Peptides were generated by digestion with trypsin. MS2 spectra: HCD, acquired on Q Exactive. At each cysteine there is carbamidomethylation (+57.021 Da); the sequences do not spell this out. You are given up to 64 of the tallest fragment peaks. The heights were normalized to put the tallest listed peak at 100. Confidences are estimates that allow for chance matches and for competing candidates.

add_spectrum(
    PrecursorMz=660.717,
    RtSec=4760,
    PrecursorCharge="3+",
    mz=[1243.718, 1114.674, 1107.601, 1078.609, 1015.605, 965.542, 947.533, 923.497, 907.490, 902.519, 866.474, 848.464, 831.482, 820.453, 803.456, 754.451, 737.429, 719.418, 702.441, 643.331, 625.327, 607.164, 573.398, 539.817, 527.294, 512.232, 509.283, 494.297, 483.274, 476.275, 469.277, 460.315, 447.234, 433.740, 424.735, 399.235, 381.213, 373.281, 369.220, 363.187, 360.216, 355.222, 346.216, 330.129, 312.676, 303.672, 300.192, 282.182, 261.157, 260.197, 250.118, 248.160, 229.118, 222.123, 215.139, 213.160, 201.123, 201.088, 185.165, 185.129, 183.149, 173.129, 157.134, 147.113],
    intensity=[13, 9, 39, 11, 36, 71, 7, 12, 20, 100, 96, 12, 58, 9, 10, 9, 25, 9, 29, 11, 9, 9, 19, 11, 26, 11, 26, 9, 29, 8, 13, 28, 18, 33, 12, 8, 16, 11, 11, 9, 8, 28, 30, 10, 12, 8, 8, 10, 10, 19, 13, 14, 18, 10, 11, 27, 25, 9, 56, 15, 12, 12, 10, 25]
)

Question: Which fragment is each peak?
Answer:
m/z 147.113: y1
m/z 260.197: y2
m/z 373.281: y3
m/z 460.315: y4
m/z 573.398: y5
m/z 702.441: y6
m/z 831.482: y7
m/z 902.519: y8
m/z 1015.605: y9
m/z 1114.674: y10
m/z 1243.718: y11
m/z 399.235: b3
m/z 527.294: b4
m/z 312.676: b5++
m/z 737.429: b6
m/z 369.220: b6++
m/z 866.474: b7
m/z 433.740: b7++
m/z 965.542: b8
m/z 483.274: b8++
m/z 539.817: b9++
m/z 509.283: b4-H2O
m/z 303.672: b5-H2O++
m/z 719.418: b6-H2O
m/z 360.216: b6-H2O++
m/z 848.464: b7-H2O
m/z 424.735: b7-H2O++
m/z 947.533: b8-H2O
m/z 215.139: a2
m/z 157.134: internal-LA-CO
m/z 173.129: internal-IS-CO
m/z 185.129: internal-LA
m/z 185.165: internal-VL-CO
m/z 201.088: internal-AE
m/z 201.123: internal-IS
m/z 213.160: internal-VL
m/z 229.118: internal-EV
m/z 330.129: internal-AEE

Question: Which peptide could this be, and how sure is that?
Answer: ELRQPIEVLAEEISLLK, probability 99%

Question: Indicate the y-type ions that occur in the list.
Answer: y1, y2, y3, y4, y5, y6, y7, y8, y9, y10 and y11.

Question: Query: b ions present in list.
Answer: b3, b4, b5, b6, b7, b8 and b9.

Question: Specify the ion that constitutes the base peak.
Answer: m/z 902.519: y8, the last 8 residues (AEEISLLK), charge 1+.